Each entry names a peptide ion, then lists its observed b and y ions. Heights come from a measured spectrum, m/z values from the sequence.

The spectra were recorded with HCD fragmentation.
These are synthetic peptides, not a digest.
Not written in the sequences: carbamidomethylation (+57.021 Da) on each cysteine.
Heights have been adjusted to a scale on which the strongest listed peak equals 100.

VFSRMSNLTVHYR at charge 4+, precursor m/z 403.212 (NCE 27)
175.12 14 y1
238.12 39 y3^2
247.14 7 b2
287.66 23 y4^2
338.18 47 y2
394.72 9 y6^2
455.23 60 y11^3
475.24 100 y3
495.26 2 y8^2
504.26 96 y12^3
560.78 1 y9^2
574.31 94 y4
675.36 84 y5
682.35 7 y11^2
788.44 5 y6
822.39 2 b7
1036.52 6 b9

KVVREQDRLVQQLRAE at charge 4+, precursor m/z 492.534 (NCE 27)
488.28 100 y4
580.66 14 y14^3
613.68 29 y15^3
614.34 12 y10^2
616.34 1 y5

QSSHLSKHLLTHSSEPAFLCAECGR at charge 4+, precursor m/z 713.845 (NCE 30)
175.12 5 y1
232.14 3 y2
296.63 2 y5^2
376.64 13 y6^2
392.17 15 y3
433.19 6 y7^2
521.21 28 y4
553.27 3 b5
558.28 6 b15^3
590.64 15 b16^3
590.77 6 y10^2
592.25 58 y5
614.31 18 b17^3
663.34 2 b18^3
685.37 3 b12^2
752.28 100 y6
836.92 27 b15^2
865.37 32 y7
920.97 60 b17^2
994.50 38 b18^2
1012.43 14 y8
1051.04 11 b19^2
1180.52 3 y10

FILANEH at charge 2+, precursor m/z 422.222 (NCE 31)
156.08 100 y1
261.16 26 b2
285.12 28 y2
374.24 4 b3
399.16 34 y3
470.20 52 y4
583.28 79 y5
696.37 5 y6

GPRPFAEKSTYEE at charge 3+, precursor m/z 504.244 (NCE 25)
148.06 100 y1
277.10 7 y2
278.16 1 b5^2
311.18 14 b3
313.67 8 b6^2
378.20 3 b7^2
442.24 2 b8^2
485.76 4 b9^2
536.28 19 b10^2
555.30 10 b5
617.81 52 b11^2
626.34 12 b6
682.34 48 b12^2
755.38 16 b7
883.48 4 b8
885.38 2 y7
970.51 1 b9

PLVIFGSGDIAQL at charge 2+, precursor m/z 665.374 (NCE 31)
132.10 39 y1
211.14 29 b2
260.16 27 y2
310.21 49 b3
331.20 8 y3
423.30 32 b4
570.36 24 b5
627.39 8 b6
714.42 9 b7
886.47 100 b9
999.55 29 b10
1070.59 12 b11

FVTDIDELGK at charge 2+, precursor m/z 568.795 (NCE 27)
204.13 4 y2
247.14 44 b2
317.22 5 y3
348.19 4 b3
445.73 4 y8^2
446.26 3 y4
463.22 2 b4
495.26 1 y9^2
561.29 8 y5
674.37 10 y6
789.40 12 y7
890.45 100 y8
989.51 5 y9